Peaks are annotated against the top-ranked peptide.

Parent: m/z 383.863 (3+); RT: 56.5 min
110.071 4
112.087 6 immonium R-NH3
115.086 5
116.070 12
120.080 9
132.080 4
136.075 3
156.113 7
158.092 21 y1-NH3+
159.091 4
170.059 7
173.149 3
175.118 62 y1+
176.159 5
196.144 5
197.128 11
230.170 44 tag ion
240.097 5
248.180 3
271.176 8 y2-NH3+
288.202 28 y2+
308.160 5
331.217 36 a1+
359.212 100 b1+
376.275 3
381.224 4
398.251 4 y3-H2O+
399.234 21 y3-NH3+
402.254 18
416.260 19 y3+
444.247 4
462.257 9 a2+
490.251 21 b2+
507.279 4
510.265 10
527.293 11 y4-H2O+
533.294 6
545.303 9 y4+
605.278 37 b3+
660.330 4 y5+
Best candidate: (tmt)-EMDEQIR
Confidence: near certain, 99%
Modified residues: a TMT 6/10/11-plex tag on the N-terminus | Formula: C44[13C]4H81N12[15N]O17S | Monoisotopic mass: 1148.5699 Da | Intensity explained: 76% | Backbone bonds with an ion: 6 of 6 | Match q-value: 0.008 | Order not fixed by the main ion series: none

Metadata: The sample was prepared from Homo sapiens. Experimental condition: strain: MIA PaCa-2; material: cells. Protein digestion was performed with trypsin. Instrument of acquisition: Q Exactive.